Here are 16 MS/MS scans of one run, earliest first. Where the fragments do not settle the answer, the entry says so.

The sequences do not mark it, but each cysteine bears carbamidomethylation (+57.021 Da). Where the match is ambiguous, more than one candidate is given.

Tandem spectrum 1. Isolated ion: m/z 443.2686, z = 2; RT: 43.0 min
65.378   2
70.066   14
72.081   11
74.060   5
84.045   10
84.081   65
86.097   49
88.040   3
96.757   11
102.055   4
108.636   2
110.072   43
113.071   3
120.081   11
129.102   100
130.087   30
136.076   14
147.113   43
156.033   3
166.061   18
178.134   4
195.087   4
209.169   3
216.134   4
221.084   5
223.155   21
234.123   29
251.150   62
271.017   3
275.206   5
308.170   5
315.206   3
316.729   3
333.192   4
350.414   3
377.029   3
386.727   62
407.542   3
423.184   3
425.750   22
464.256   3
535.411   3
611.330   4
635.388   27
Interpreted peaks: 129.102 y1-H2O | 84.081 immonium K-NH3 | 386.727 y7^2 | 251.150 b2 | 86.097 immonium L/I | 110.072 immonium H | 147.113 y1 | 130.087 y1-NH3 | 635.388 y6 | 223.155 a2 | 72.081 immonium V | 120.081 immonium F | 275.206 y2 | 308.170 b3 | 333.192 internal GFK | 611.330 b6 | 195.087 internal HG | 464.256 b5
Peptide call: LHGVGFKK
Estimated confidence: almost certain, 99%

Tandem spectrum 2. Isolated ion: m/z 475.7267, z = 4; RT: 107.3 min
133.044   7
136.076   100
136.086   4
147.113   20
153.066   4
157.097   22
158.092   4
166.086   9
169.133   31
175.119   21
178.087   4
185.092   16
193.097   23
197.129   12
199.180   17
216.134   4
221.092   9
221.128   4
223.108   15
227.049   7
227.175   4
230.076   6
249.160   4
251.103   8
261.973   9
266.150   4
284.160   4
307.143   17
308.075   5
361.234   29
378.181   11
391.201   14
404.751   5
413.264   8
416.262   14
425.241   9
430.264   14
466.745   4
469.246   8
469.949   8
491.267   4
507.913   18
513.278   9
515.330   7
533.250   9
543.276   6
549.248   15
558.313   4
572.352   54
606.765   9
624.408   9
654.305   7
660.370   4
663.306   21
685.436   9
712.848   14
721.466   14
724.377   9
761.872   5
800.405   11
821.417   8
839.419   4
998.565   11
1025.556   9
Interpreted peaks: 136.076 immonium Y | 663.306 y11^2 | 147.113 y1 | 507.913 y13^3 | 307.143 y2 | 549.248 y9^2 | 712.848 y12^2 | 800.405 y7 | 378.181 y3 | 606.765 y10^2 | 425.241 internal PVLD | 469.246 y8^2 | 654.305 y11-H2O^2 | 133.044 immonium C(cam) | 761.872 b14^2 | 284.160 internal SPV | 491.267 y4 | 266.150 internal SPV-H2O
Peptide call: AGYSPVLDCHTAHIACK
Estimated confidence: almost certain, 99%

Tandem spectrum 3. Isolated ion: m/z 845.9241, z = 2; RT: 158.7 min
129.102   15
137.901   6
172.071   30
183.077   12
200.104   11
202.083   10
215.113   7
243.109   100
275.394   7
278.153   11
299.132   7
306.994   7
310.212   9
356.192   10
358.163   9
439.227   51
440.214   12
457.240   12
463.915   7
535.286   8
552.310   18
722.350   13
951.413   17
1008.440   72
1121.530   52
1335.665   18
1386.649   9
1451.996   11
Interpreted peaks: 243.109 b3 | 1008.440 y11 | 1121.530 y12 | 439.227 b5-H2O | 172.071 b2 | 552.310 b6-H2O | 1335.665 y14 | 951.413 y10 | 129.102 y1-H2O | 722.350 y7 | 440.214 b5-NH3 | 457.240 b5 | 356.192 b4 | 215.113 a3
Peptide call: NGAITIIGGGDTATCAAK
Estimated confidence: highly likely, 90%

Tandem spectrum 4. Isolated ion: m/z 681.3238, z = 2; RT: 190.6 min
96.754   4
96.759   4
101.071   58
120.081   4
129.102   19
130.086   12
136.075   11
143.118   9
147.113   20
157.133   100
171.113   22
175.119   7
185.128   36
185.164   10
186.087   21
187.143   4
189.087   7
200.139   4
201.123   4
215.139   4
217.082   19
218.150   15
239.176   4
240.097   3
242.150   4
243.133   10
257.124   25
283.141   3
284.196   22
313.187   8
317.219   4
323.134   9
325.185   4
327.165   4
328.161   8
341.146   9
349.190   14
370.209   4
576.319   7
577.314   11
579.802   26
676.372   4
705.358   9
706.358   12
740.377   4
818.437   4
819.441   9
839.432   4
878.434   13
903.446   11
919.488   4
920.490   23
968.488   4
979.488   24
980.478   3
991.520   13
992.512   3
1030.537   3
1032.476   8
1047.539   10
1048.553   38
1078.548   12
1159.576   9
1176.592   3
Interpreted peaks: 217.082 b2 | 903.446 y7 | 577.314 y5 | 136.075 immonium Y | 1032.476 y8 | 189.087 a2 | 175.119 y1 | 740.377 y6 | 968.488 y8-CH4SO
Peptide call: SEIEYYAM(+15.99)LAR
Estimated confidence: highly likely, 90%
Probable co-eluting peptide: AIQGATLENIMAK (2+, m/z 680.37): 147.113 y1 | 185.128 b2 | 218.150 y2 | 313.187 b3 | 349.190 y3 | 370.209 b4 | 576.319 y5 | 705.358 y6 | 919.488 y8

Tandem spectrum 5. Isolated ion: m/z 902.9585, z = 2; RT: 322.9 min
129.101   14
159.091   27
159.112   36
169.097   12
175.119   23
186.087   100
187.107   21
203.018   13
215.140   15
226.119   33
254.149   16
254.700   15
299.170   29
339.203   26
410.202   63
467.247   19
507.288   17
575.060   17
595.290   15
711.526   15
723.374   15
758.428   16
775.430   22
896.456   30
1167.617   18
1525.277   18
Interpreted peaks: 410.202 b4 | 896.456 y7 | 175.119 y1 | 1167.617 y10 | 254.149 a3 | 595.290 y4
Peptide call: (-17.03)-QLGQIDGTLSTIEYQR
Estimated confidence: highly likely, 90%

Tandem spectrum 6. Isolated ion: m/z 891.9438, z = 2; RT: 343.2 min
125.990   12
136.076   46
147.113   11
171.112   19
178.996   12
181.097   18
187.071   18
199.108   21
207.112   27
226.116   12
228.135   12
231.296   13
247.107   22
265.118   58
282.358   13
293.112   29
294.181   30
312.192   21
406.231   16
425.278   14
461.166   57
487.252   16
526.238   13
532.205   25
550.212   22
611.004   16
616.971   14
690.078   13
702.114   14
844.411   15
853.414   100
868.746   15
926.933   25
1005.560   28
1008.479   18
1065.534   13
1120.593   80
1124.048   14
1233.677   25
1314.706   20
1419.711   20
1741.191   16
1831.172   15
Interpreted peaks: 1120.593 y10 | 265.118 a2 | 461.166 b4-H2O | 136.076 immonium Y | 293.112 b2 | 1005.560 y9 | 1233.677 y11 | 532.205 b5-H2O | 550.212 b5 | 1419.711 y13 | 187.071 internal AD | 487.252 internal PFLE | 406.231 y4 | 147.113 y1
Peptide call: EYADALDIPFLETSAK
Estimated confidence: highly likely, 90%

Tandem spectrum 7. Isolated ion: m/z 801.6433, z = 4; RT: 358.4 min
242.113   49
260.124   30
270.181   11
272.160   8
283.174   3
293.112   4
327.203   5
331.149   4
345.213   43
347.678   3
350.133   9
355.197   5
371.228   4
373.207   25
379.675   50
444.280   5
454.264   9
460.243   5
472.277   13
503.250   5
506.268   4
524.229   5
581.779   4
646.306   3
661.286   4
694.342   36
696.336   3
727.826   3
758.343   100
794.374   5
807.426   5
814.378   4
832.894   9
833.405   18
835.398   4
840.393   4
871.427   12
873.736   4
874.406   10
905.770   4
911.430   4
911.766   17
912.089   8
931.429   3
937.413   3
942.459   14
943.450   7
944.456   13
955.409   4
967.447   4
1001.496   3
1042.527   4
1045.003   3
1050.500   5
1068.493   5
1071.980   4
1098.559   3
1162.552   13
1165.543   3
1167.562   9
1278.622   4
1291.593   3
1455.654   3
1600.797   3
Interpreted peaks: 758.343 y6 | 379.675 y6^2 | 242.113 b3-H2O | 345.213 a4 | 694.342 y6-CH4SO | 260.124 b3 | 373.207 b4 | 942.459 y8 | 472.277 b5 | 1162.552 y10 | 944.456 y26^3 | 871.427 y7 | 270.181 internal GIV | 454.264 b5-H2O | 350.133 internal YEG | 832.894 y14^2 | 272.160 internal TGI | 355.197 b4-H2O | 524.229 y4 | 503.250 internal PIYE | 444.280 a5 | 807.426 y7-CH4SO | 661.286 y5 | 911.430 y25^3 | 835.398 y23^3 | 293.112 internal YE | 331.149 y5^2 | 581.779 y10^2 | 873.736 y24^3 | 371.228 internal TGIV | 727.826 y12^2 | 1600.797 y14-CH4SO | 347.678 y6-CH4SO^2 | 1291.593 y11 | 646.306 y11^2 | 1001.496 y17^2 | 1045.003 y18^2
Peptide call: TTGIVLDSGDGVSHTVPIYEGYALPHAMM(+15.99)R
Estimated confidence: about even, 55%
Other candidates: TTGIVLDSGDGVSHTVPIYEGYALPHAM(+15.99)MR [about even, 45%]
These differ only in where the modification sits.

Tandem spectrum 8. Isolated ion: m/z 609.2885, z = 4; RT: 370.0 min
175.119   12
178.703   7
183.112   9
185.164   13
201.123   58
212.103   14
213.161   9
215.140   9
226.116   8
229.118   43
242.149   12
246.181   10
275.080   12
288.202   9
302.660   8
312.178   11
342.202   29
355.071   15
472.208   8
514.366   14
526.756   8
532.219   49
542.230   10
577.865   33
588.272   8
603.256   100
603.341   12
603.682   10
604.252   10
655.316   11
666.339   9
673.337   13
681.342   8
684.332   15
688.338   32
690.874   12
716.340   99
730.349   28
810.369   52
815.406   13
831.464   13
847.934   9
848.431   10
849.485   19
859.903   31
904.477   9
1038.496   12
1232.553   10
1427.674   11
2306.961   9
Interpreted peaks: 603.256 b5 | 716.340 b6 | 810.369 y13^2 | 532.219 b4 | 859.903 y14^2 | 730.349 y12^2 | 185.164 internal IV-CO | 673.337 y11^2 | 815.406 b7 | 275.080 internal CN | 1038.496 y8 | 242.149 internal LQ | 246.181 y2 | 213.161 internal IV | 588.272 y9^2
Peptide call: MREDAIVCNIGHFDCELQVK
Estimated confidence: almost certain, 99%

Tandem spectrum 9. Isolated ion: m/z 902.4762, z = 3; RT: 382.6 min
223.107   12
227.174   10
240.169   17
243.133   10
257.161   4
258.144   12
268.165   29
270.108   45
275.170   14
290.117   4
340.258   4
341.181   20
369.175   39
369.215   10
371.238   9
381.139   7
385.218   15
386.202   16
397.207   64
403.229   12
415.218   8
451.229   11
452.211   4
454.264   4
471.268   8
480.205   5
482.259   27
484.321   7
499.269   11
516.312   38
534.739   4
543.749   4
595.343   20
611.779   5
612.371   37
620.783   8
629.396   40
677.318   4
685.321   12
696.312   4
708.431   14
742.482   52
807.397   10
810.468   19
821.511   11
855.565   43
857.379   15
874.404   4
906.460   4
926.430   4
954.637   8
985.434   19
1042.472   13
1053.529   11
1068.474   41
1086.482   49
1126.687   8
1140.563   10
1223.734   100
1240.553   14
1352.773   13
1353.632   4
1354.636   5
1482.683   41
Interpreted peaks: 1223.734 y11 | 397.207 internal PGLE | 742.482 y6 | 1086.482 b10 | 270.108 internal PGD | 855.565 y7 | 1482.683 b14 | 1068.474 b10-H2O | 629.396 y5 | 369.175 internal PGDV | 516.312 y4 | 612.371 y11^2 | 268.165 internal PGL | 482.259 internal PGDVI | 595.343 internal PGDVII | 985.434 b9 | 810.468 y15^2 | 386.202 y3-NH3 | 857.379 b8 | 385.218 y3-H2O | 275.170 y2 | 1240.553 b12 | 1352.773 y12 | 258.144 y2-NH3 | 685.321 b6 | 403.229 y3 | 499.269 b4 | 369.215 internal TPGL | 243.133 internal LE | 227.174 internal II | 1126.687 y10 | 620.783 b12^2 | 471.268 a4 | 954.637 y8 | 611.779 b12-H2O^2 | 1354.636 b13+i | 1353.632 b13 | 543.749 b10^2 | 257.161 y2-H2O | 534.739 b10-H2O^2 | 677.318 b13^2 | 340.258 internal III
Peptide call: ITFHGEGDQTPGLEPGDVIIILQQK
Estimated confidence: almost certain, 99%
Probable co-eluting peptide: AMSIM(+15.99)NSFVQDIFER (2+, m/z 902.43): 290.117 b3 | 451.229 y3 | 807.397 y6 | 1053.529 y8 | 1140.563 y9

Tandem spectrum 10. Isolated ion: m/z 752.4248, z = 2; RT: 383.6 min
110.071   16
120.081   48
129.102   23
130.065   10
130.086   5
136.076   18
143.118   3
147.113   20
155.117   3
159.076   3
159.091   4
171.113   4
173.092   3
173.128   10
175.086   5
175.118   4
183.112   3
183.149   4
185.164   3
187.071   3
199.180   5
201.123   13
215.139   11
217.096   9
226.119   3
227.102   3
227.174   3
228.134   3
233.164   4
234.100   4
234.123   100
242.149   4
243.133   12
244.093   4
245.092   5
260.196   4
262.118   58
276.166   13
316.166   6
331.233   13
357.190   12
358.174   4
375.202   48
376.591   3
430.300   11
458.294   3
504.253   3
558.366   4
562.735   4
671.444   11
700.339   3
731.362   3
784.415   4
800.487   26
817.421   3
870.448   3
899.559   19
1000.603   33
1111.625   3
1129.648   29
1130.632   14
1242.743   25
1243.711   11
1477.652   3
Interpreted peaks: 234.123 a2 | 262.118 b2 | 120.081 immonium F | 375.202 b3 | 1000.603 y9 | 1129.648 y10 | 800.487 y7 | 1242.743 y11 | 129.102 y1-H2O | 147.113 y1 | 899.559 y8 | 331.233 y3 | 201.123 internal TV | 357.190 b3-H2O | 243.133 internal LE | 430.300 y4 | 671.444 y6 | 215.139 internal LE-CO | 173.128 internal TV-CO | 130.086 y1-NH3 | 245.092 b2-NH3 | 260.196 y2 | 558.366 y5 | 358.174 b3-NH3 | 171.113 internal VA | 242.149 internal LQ | 1111.625 y10-H2O | 183.112 internal TV-H2O | 228.134 internal QV | 504.253 b4 | 143.118 internal VA-CO
Peptide call: NFLETVELQVALK
Estimated confidence: almost certain, 99%

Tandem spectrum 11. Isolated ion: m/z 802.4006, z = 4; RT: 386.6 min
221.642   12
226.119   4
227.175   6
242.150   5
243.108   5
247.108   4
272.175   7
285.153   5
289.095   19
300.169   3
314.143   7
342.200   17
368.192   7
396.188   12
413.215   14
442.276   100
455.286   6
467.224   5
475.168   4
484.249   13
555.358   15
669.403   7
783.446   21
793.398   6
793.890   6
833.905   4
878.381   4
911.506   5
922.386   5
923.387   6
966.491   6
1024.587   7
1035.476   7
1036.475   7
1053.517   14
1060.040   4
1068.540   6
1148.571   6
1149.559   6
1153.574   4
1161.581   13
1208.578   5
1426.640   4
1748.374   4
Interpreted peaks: 442.276 y4 | 783.446 y7 | 289.095 internal CQ | 555.358 y5 | 413.215 b5 | 484.249 b6 | 1161.581 y20^2 | 396.188 b5-NH3 | 221.642 y4^2 | 669.403 y6 | 1024.587 y9 | 314.143 b4 | 227.175 internal LL | 1068.540 y19^2 | 966.491 y17^2 | 242.150 internal LQ | 911.506 y8 | 285.153 internal ANV | 243.108 internal QN | 467.224 b6-NH3 | 1060.040 y19-NH3^2
Peptide call: AGANVAICQWGFDDEANHLLLQNNLPAVR
Estimated confidence: highly likely, 90%

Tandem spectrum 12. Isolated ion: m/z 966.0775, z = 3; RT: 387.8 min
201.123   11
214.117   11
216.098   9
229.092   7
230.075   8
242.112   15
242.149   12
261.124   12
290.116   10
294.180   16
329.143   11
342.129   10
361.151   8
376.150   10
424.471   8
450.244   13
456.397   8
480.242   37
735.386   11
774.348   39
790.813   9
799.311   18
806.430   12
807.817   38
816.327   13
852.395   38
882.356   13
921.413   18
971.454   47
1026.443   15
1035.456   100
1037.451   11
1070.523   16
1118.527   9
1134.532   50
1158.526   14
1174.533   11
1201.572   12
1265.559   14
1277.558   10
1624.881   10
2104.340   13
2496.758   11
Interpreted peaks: 1035.456 y8 | 1134.532 y9 | 971.454 y8-CH4SO | 774.348 y6 | 807.817 b16-NH3^2 | 480.242 y4 | 921.413 y7 | 1070.523 y9-CH4SO | 294.180 y2 | 242.112 b3-H2O | 1026.443 b11 | 1265.559 y10 | 816.327 b16^2 | 1201.572 y10-CH4SO | 214.117 internal VN | 230.075 internal DN | 229.092 internal NN
Peptide call: STAGDTHLGGEDFDNNMVNFFM(+15.99)GEFK
Estimated confidence: highly likely, 90%

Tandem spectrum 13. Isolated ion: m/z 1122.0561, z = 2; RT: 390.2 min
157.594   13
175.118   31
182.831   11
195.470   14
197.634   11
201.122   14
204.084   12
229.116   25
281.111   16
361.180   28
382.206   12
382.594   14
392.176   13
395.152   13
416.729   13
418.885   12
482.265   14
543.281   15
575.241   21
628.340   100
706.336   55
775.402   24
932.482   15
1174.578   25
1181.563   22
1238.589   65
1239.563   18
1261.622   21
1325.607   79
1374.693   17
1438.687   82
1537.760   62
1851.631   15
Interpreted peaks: 628.340 y6 | 1438.687 y14 | 1325.607 y13 | 1537.760 y15 | 706.336 b6 | 175.118 y1 | 361.180 y3 | 1174.578 y12-CH4SO | 229.116 b2 | 775.402 y7 | 1181.563 y11 | 575.241 b5-H2O | 1374.693 y14-CH4SO | 201.122 a2 | 392.176 b3
Peptide call: DLYSNIVLSGGTTM(+15.99)FPGIADR
Estimated confidence: almost certain, 99%

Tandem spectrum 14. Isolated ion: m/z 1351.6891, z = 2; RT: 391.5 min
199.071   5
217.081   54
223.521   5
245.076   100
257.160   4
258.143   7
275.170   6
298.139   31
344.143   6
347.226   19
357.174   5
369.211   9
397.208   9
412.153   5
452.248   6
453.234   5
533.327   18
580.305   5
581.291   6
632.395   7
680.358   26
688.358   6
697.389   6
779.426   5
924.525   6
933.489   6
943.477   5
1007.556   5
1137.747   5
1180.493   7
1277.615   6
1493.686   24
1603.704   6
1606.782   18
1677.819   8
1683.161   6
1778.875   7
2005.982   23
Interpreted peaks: 217.081 internal SE | 680.358 b6-NH3 | 1493.686 y14 | 2005.982 y19 | 347.226 y3 | 533.327 y5 | 1606.782 y15 | 1677.819 y16 | 632.395 y6 | 1778.875 y17 | 452.248 b4-H2O | 1277.615 y12 | 924.525 b8 | 697.389 b6 | 581.291 b5-NH3 | 933.489 y9 | 779.426 b7-NH3 | 357.174 internal IDQ | 580.305 b5-H2O | 1007.556 b9-H2O | 199.071 internal SE-H2O | 453.234 b4-NH3
Peptide call: QLIDQVVQTALSETQDADDVSVTVK
Estimated confidence: highly likely, 90%

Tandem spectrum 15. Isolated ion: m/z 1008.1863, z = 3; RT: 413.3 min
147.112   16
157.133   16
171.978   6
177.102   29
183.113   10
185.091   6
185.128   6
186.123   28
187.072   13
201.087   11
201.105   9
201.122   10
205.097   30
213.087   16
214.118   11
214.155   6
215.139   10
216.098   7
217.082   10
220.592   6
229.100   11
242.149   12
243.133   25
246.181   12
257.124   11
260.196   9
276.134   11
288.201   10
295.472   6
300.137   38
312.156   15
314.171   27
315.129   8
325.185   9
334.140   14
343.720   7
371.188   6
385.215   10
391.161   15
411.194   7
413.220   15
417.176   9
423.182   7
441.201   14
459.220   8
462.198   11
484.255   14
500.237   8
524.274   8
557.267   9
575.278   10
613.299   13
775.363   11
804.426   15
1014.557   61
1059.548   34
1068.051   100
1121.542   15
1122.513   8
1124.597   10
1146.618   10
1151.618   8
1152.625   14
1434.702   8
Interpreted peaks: 1068.051 y20^2 | 1014.557 y9 | 300.137 internal PMA | 205.097 b2 | 177.102 a2 | 314.171 internal ALE | 243.133 internal LE | 147.112 y1 | 157.133 internal AL-CO | 413.220 internal AIPM | 391.161 b4 | 804.426 y7 | 334.140 internal FAD | 484.255 internal PMALA | 613.299 internal PMALAE | 187.072 internal AD | 246.181 y2 | 462.198 b5 | 276.134 b3 | 229.100 internal PM | 201.087 internal EA | 775.363 b8 | 215.139 internal LE-CO | 1124.597 y21^2 | 575.278 b6 | 557.267 b6-H2O | 201.105 internal PM-CO | 315.129 internal AEN | 1151.618 y10 | 185.128 internal AL
Peptide call: GFADALEAIPMALAENSGLHPIMNLAEVK
Estimated confidence: highly likely, 90%

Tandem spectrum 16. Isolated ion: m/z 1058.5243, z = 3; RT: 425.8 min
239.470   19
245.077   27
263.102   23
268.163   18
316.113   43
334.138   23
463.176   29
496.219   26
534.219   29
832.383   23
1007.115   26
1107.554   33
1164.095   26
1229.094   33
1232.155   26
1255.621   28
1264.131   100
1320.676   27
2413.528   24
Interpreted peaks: 1264.131 y22^2 | 316.113 internal DEA | 1107.554 y19^2 | 534.219 b5 | 463.176 b4 | 1255.621 y22-NH3^2 | 1320.676 y23^2 | 245.077 internal DE | 1164.095 y20^2 | 334.138 b3 | 263.102 internal FD
Peptide call: AFDEAIAELDSLAEDSYKDSTLIM(+15.99)QLLR
Estimated confidence: about even, 60%
Other candidates: other [about even, 40%]

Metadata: The sample was prepared from Trichoplax sp. H2. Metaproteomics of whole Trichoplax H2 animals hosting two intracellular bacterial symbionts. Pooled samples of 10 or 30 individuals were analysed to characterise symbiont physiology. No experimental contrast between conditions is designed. Cleaved with trypsin. Data were collected with HCD fragmentation on Q Exactive.